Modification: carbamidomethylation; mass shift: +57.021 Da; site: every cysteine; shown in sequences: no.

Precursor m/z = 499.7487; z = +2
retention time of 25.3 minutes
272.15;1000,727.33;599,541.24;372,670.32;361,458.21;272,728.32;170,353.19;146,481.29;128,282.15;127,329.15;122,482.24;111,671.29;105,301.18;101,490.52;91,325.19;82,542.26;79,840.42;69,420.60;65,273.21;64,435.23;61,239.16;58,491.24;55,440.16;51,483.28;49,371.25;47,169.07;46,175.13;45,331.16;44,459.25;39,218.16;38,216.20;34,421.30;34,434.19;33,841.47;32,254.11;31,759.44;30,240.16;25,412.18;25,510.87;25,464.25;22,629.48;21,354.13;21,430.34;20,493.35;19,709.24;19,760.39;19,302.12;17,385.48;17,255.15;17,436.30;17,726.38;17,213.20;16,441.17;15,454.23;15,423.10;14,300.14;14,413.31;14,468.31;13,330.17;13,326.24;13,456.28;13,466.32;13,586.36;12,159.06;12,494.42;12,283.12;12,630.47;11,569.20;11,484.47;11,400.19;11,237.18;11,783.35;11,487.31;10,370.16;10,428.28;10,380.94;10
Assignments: 175.13 y_1 +R, 272.15 y_2 +P, 541.24 y_5 +PGD, 670.32 y_6 +E, 840.42 y_8 +GI, 216.20 b_3 +SAG, 329.15 b_4 +I, 458.21 b_5 +E, 727.33 b_8 +PGD, 254.11 y_2-18, 440.16 b_5-18, 301.18 a_4, 490.52 parent-18(2+), 441.17 b_5-18 iso1, 459.25 b_5 iso1, 542.26 y_5 iso1, 671.29 y_6 iso1, 728.32 b_8 iso1, 841.47 y_8 iso1
Peptide: SAGIEPGDPR
Confidence in the match: 99%
Elemental formula: C41H67N13O16
Error: -0.0 ppm
Matched intensity: 66%
Cleavages seen: 6 of 9
Species: Escherichia coli
Neutral mass: 997.483 Da
Cleavage: one end was not made by the enzyme
Order taken from the database: S1-A2, P6-D8

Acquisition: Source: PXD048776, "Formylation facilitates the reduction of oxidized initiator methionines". Sampled organism(s): Escherichia coli. Conditions of this sample: method: C18 nanoLC, Orbitrap Fusion Lumos, positive mode, DDA CID. The protease here was trypsin. Fragmentation | CID. The fragment scans are low resolution (about ±0.5 m/z).